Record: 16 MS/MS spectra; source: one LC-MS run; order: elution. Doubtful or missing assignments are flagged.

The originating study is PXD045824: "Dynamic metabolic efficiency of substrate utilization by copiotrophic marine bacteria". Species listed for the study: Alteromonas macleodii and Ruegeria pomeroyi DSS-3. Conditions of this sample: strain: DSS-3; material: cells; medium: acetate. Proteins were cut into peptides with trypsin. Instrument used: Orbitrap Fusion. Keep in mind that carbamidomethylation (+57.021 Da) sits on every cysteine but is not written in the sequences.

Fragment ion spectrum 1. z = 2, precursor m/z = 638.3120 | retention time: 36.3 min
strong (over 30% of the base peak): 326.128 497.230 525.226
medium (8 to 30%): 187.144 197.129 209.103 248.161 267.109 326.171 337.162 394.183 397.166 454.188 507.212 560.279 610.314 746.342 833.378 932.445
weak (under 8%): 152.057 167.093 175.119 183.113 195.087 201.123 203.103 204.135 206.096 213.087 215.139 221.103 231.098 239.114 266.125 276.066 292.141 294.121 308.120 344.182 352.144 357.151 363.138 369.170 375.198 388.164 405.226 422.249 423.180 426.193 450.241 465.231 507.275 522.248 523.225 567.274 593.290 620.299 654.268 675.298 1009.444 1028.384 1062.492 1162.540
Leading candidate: unknown

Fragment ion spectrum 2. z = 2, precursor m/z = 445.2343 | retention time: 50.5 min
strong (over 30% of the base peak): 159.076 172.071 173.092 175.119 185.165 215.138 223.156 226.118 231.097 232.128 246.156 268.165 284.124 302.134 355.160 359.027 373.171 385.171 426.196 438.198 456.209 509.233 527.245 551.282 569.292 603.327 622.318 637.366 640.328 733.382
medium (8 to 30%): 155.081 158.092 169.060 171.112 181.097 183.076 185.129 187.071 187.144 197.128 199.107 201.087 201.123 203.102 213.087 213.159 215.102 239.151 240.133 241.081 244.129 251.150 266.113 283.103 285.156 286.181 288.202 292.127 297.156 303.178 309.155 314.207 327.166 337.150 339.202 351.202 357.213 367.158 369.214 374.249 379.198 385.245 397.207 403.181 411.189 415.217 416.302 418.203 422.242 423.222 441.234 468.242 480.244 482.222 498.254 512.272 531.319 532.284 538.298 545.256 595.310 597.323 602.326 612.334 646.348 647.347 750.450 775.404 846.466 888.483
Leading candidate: AATEATLVN
Confidence in the match: favoured, 70%
Other possibilities: something else - outside chance, 30%
Peaks accounted for:
215.102 → y2-NH3
226.118 → b3-H2O
232.128 → y2
244.129 → b3
355.160 → b4-H2O
373.171 → b4
426.196 → b5-H2O
527.245 → b6-H2O
545.256 → b6
640.328 → b7-H2O

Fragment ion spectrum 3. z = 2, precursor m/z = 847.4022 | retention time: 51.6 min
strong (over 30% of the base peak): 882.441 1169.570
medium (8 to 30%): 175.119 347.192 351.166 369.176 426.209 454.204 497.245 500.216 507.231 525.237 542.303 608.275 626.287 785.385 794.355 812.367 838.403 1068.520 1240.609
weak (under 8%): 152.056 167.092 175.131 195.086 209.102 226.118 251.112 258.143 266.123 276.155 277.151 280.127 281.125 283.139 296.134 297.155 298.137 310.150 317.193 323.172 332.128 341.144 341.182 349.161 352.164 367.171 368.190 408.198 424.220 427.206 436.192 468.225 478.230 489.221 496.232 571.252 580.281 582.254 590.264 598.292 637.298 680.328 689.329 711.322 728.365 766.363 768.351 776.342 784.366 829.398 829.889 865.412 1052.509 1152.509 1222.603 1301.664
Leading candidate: GTTGHATWPGGEPQAAR
Confidence in the match: secure, 99%
PTMs: none; Calculated mass: 1692.7968 Da; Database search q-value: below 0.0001; Organism: Ruegeria pomeroyi
Peaks accounted for:
167.092 → internal GH-CO
175.119 → y1
195.086 → internal GH
209.102 → internal HA
226.118 → internal PQ
266.123 → internal GHA
296.134 → internal TGH
297.155 → internal PQA
310.150 → internal HAT
317.193 → y3
341.144 → internal PGGE
367.171 → internal TGHA
368.190 → internal PQAA
426.209 → a5
436.192 → b5-H2O
454.204 → b5
496.232 → internal HATW
497.245 → a6
507.231 → b6-H2O
525.237 → b6
542.303 → y5
598.292 → a7
608.275 → b7-H2O
626.287 → b7
680.328 → y13-H2O²⁺
689.329 → y13²⁺
728.365 → y7
768.351 → y8-NH3
785.385 → y8
794.355 → b8-H2O
812.367 → b8
838.403 → precursor-H2O²⁺
865.412 → y9-NH3
882.441 → y9
1068.520 → y10
1152.509 → b12
1169.570 → y11
1222.603 → y12-H2O
1240.609 → y12

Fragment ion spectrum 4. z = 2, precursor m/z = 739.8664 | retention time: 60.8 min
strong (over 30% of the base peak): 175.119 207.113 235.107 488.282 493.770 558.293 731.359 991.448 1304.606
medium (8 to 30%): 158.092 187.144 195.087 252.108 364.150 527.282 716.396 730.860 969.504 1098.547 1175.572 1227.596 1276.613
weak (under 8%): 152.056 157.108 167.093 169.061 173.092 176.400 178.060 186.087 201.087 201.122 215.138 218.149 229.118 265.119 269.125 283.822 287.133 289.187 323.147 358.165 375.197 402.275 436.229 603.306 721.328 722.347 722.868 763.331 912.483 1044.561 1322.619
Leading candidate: AYEEGGRLDLAER
Confidence in the match: secure, 99%
PTMs: none; Calculated mass: 1477.7161 Da; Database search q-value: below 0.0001; Organism: Ruegeria pomeroyi
Peaks accounted for:
157.108 → y1-H2O
158.092 → y1-NH3
173.092 → internal AE-CO
175.119 → y1
201.087 → internal AE
201.122 → internal LD-CO
207.113 → a2
229.118 → internal LD
235.107 → b2
287.133 → y2-NH3
358.165 → y3-NH3
364.150 → b3
375.197 → y3
488.282 → y4
493.770 → y9²⁺
558.293 → y10²⁺
603.306 → y5
716.396 → y6
730.860 → precursor-H2O²⁺
731.359 → precursor-NH3²⁺
763.331 → b7
912.483 → y8-NH3
969.504 → y9-NH3
991.448 → b9
1098.547 → y10-NH3
1175.572 → b11
1227.596 → y11-NH3
1276.613 → a12
1304.606 → b12
Probable second peptide in the scan: GHGALTDQGQLLAAK/2 at m/z 740.40, with b2 195.087, y2 218.149, b3 252.108, y3 289.187, b4 323.147, b5 436.229, y10 1044.561

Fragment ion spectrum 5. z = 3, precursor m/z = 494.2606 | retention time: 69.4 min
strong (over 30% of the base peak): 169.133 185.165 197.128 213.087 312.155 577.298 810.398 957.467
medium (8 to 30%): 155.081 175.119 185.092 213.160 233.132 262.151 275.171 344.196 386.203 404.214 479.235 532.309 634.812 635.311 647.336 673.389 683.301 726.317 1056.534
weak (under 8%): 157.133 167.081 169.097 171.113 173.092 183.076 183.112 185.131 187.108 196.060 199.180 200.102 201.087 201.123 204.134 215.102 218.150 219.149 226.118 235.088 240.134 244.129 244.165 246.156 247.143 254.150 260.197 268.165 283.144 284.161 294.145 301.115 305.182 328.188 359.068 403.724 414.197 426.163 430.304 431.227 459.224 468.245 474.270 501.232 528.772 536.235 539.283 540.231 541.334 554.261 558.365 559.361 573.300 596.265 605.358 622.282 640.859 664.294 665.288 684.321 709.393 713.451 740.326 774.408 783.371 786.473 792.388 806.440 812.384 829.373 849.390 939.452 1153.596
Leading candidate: IVDPVFYDKEGAK
Confidence in the match: secure, 99%
PTMs: none; Calculated mass: 1479.7609 Da; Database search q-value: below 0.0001; Organism: Ruegeria pomeroyi
Peaks accounted for:
169.133 → internal PV-CO
185.092 → internal DP-CO
185.165 → a2
187.108 → internal VD-CO
197.128 → internal PV
201.123 → y2-NH3
213.087 → internal DP
213.160 → b2
215.102 → internal VD
218.150 → y2
219.149 → internal VF-CO
244.129 → internal DK
247.143 → internal VF
275.171 → y3
312.155 → internal VDP
328.188 → b3
344.196 → internal PVF
386.203 → y4-H2O
404.214 → y4
426.163 → internal FYD
459.224 → internal DPVF
479.235 → y8²⁺
528.772 → y9²⁺
532.309 → y5
536.235 → internal YDKE
539.283 → b9²⁺
554.261 → internal FYDK
577.298 → y10²⁺
634.812 → y11²⁺
635.311 → y11²⁺ 13C
647.336 → y6
792.388 → y7-H2O
810.398 → y7
939.452 → y8-H2O
957.467 → y8
1056.534 → y9
1153.596 → y10

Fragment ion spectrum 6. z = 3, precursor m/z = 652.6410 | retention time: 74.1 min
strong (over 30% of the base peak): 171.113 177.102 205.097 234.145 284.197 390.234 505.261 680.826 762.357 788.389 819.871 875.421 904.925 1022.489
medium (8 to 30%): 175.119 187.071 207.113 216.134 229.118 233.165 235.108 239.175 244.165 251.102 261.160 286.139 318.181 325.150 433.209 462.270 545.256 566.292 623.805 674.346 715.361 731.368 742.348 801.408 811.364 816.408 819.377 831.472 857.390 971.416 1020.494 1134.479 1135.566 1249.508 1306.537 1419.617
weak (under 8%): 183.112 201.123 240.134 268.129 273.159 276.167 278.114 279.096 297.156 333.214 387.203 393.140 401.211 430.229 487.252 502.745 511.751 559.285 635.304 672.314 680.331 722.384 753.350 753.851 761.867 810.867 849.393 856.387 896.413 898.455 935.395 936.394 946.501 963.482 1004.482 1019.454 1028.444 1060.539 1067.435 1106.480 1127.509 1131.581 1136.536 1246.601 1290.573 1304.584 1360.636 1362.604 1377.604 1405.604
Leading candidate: no confident match
A peptide near this m/z would explain some peaks: AVIFSGGPDSVTR/2 at m/z 653.34, with b2 171.113, y1 175.119, y2 276.167, b3 284.197, y4 462.270, y6 674.346, y7 731.368, y8 788.389, y9 875.421, y10 1022.489

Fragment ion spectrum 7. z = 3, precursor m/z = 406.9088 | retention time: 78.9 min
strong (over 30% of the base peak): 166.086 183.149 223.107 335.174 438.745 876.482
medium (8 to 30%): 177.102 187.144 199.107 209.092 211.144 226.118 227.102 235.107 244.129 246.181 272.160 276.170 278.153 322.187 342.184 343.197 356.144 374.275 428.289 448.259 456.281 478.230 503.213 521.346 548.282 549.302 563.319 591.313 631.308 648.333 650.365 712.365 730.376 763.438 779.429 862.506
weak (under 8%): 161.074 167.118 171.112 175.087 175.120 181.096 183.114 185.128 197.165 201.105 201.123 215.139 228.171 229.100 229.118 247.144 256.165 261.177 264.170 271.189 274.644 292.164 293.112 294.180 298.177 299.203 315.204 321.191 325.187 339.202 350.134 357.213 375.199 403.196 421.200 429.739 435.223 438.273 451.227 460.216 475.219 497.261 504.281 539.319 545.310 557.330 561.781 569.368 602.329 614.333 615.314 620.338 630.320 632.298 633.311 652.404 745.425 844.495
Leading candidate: LDKVLTTLGMK
Confidence in the match: secure, 99%
PTMs: none; Calculated mass: 1217.7053 Da; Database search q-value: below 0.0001; Organism: Ruegeria pomeroyi
Peaks accounted for:
201.123 → a2
229.118 → b2
278.153 → y2
335.174 → y3
339.202 → b3-H2O
357.213 → b3
428.289 → a4
438.273 → b4-H2O
448.259 → y4
456.281 → b4
549.302 → y5
569.368 → b5
652.404 → b6-H2O
745.425 → y7-H2O
763.438 → y7
844.495 → y8-H2O
862.506 → y8
Probable second peptide in the scan: MPIPEEFKVK/3 at m/z 406.56, with b2 229.100, y2 246.181, b3 342.184, y3 374.275, y4 521.346, y6 779.429, y7 876.482

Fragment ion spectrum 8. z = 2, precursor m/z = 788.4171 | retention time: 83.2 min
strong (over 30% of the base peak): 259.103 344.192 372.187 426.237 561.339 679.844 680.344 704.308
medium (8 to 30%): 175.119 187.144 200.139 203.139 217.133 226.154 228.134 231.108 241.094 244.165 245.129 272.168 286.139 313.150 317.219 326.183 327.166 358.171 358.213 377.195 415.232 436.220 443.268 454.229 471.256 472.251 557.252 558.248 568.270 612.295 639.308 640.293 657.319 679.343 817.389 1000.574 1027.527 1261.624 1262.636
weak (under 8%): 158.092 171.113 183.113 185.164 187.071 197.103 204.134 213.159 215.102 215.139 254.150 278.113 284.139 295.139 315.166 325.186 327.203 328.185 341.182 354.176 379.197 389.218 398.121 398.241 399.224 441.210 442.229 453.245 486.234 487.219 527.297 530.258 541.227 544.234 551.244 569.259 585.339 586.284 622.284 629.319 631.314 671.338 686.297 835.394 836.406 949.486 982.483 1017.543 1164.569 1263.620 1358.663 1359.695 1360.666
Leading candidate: not identified

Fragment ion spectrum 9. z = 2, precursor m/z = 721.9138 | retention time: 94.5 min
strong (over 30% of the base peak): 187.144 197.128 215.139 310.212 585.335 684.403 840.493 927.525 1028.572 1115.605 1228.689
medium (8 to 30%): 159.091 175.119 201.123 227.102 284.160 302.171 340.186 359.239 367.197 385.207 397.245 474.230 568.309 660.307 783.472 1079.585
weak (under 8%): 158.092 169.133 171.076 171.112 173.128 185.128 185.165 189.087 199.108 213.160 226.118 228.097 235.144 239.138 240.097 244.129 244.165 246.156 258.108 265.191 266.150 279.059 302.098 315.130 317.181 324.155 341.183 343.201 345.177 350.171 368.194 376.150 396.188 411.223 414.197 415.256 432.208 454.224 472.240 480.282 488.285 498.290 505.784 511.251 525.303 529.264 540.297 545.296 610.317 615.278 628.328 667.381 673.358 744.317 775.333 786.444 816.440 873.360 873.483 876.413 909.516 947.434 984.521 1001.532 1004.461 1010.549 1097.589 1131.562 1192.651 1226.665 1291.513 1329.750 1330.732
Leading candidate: ITLSTSGVVPEIAR
Confidence in the match: secure, 99%
PTMs: none; Calculated mass: 1441.8140 Da; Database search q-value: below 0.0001; Organism: Ruegeria pomeroyi
Peaks accounted for:
158.092 → y1-NH3
171.076 → internal ST-H2O
173.128 → internal LS-CO
175.119 → y1
185.128 → internal IA
187.144 → a2
189.087 → internal ST
197.128 → b2-H2O
199.108 → internal PE-CO
201.123 → internal LS
215.139 → b2
226.118 → internal SGV-H2O
227.102 → internal PE
244.129 → internal SGV
246.156 → y2
284.160 → internal TLS-H2O
302.171 → internal TLS
310.212 → b3-H2O
340.186 → internal PEI
345.177 → internal TSGV
359.239 → y3
397.245 → b4-H2O
411.223 → internal PEIA
415.256 → b4
488.285 → y4
498.290 → b5-H2O
505.784 → y10-H2O²⁺
568.309 → y5-NH3
585.335 → y5
667.381 → y6-NH3
684.403 → y6
783.472 → y7
840.493 → y8
909.516 → y9-H2O
927.525 → y9
1028.572 → y10
1097.589 → y11-H2O
1115.605 → y11
1228.689 → y12

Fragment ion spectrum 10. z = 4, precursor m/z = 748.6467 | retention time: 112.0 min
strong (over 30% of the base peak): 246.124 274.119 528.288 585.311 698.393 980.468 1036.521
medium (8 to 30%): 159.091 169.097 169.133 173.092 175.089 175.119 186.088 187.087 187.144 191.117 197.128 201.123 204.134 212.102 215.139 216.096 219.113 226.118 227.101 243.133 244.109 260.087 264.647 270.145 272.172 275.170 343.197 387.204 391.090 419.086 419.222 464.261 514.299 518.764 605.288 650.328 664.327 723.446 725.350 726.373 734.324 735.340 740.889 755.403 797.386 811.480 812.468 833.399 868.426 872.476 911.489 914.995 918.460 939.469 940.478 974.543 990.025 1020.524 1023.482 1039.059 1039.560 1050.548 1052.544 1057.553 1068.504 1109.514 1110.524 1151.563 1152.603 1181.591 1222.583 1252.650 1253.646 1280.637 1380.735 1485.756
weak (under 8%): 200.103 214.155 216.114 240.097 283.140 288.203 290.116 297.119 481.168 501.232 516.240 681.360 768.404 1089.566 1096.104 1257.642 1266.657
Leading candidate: no peptide assigned
A peptide near this m/z would explain some peaks: TAQGAGSDLIVVGAHKPDLADYLLGPNAAR/4 at m/z 748.40, with b2 173.092, y1 175.119, y5 528.288, y6 585.311, y7 698.393, y8 811.480, y9 974.543, y10 1089.566

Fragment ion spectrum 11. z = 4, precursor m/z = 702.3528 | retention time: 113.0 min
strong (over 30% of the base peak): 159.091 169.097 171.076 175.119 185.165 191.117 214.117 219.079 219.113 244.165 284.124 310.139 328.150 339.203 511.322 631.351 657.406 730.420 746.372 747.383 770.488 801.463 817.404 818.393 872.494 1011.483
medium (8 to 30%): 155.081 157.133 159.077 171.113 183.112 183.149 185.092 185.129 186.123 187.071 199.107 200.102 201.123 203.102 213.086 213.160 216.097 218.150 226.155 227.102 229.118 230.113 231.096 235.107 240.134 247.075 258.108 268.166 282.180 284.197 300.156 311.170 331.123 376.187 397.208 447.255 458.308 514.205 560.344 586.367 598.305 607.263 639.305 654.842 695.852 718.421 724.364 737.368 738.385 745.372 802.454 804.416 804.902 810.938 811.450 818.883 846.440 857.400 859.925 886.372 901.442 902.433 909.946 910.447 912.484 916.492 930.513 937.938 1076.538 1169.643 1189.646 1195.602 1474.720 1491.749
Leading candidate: unknown
A peptide near this m/z would explain some peaks: DMGWDPAIVNVNGGAIAIGHPIGASGCR/4 at m/z 702.09, with y1 175.119, b2 247.075, y6 607.263, y8 817.404, b8 886.372, y10 1011.483, y12 1195.602

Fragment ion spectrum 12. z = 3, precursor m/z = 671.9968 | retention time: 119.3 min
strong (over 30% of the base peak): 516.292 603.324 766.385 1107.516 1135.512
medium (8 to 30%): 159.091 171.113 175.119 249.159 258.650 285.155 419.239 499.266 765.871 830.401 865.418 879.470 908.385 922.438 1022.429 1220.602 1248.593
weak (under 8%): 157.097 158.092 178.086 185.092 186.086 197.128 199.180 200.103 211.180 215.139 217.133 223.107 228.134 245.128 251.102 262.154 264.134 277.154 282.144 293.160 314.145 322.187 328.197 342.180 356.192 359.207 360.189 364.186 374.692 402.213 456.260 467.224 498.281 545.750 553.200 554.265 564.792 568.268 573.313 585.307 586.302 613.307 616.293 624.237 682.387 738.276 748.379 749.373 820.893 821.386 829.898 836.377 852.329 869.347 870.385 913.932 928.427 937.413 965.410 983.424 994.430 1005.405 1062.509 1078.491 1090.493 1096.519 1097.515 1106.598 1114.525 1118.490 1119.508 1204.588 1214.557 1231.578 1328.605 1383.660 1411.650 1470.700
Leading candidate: no reliable match

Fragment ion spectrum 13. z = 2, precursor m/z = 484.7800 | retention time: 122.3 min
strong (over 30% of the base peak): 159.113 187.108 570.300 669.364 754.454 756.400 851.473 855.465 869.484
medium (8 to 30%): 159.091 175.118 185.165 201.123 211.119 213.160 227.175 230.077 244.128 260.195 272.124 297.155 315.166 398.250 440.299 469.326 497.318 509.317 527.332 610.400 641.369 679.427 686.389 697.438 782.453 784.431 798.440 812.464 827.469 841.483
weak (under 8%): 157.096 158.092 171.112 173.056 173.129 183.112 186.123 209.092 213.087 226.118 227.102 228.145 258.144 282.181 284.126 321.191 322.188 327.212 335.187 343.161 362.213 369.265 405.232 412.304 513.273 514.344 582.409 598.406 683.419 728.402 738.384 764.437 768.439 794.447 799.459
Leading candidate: LGVPAADVAR
Confidence in the match: outside chance, 35%
Other possibilities: something else - favoured, 65%
Peaks accounted for:
158.092 → y1-NH3
171.112 → b2
175.118 → y1
228.145 → y2-H2O
327.212 → y3-H2O
513.273 → y5-H2O
794.447 → b9
798.440 → y8
855.465 → y9

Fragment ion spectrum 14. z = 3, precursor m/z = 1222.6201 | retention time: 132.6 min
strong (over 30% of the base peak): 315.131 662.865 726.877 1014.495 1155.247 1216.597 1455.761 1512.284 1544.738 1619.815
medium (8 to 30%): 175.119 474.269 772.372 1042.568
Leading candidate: not identified

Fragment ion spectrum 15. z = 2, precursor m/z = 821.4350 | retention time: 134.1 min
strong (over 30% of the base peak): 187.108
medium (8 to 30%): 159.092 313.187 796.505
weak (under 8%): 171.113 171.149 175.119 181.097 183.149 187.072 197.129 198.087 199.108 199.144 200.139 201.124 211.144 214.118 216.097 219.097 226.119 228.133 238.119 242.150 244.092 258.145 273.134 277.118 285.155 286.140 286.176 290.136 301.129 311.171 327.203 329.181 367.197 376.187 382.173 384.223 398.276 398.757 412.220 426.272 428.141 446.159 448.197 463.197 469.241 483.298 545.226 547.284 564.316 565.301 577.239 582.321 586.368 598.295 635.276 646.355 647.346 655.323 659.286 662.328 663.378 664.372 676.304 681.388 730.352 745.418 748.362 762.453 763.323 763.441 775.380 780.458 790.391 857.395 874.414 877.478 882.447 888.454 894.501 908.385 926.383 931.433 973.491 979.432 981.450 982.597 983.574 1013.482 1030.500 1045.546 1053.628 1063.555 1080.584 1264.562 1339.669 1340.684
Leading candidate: VVNLGPTVNWFEVPA
Confidence in the match: secure, 99%
PTMs: none; Calculated mass: 1640.8562 Da; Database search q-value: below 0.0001; Organism: Ruegeria pomeroyi
Peaks accounted for:
159.092 → imm(W)
171.113 → internal LG
171.149 → a2
181.097 → internal PT-H2O
187.108 → y2
197.129 → internal VP
199.108 → internal PT
199.144 → b2
200.139 → internal NL-CO
201.124 → internal TV
214.118 → internal VN
228.133 → internal NL
273.134 → internal NW-CO
277.118 → internal FE
285.155 → internal NLG
286.176 → y3
301.129 → internal NW
313.187 → b3
327.203 → internal VNL
376.187 → internal FEV
384.223 → internal VNLG
398.276 → a4
412.220 → internal PTVN
426.272 → b4
448.197 → internal NWF
463.197 → internal WFE
483.298 → b5
577.239 → internal NWFE
598.295 → internal PTVNW
663.378 → b7-H2O
664.372 → b7-NH3
681.388 → b7
730.352 → y6-H2O
748.362 → y6
762.453 → b8-H2O
763.441 → b8-NH3
780.458 → b8
877.478 → b9-NH3
894.501 → b9
1063.555 → b10-NH3
1080.584 → b10
1339.669 → b12-NH3

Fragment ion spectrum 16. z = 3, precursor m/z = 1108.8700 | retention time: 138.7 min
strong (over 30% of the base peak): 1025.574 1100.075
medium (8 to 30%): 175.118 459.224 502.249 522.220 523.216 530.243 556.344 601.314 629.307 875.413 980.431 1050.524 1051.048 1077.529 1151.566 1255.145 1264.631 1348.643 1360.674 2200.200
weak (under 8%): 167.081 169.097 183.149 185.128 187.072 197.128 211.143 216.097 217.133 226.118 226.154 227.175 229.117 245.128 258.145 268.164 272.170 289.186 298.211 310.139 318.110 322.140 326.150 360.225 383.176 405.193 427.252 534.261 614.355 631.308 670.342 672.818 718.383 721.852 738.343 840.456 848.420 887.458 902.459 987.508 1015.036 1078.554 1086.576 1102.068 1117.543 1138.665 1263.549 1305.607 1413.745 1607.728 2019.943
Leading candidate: not identified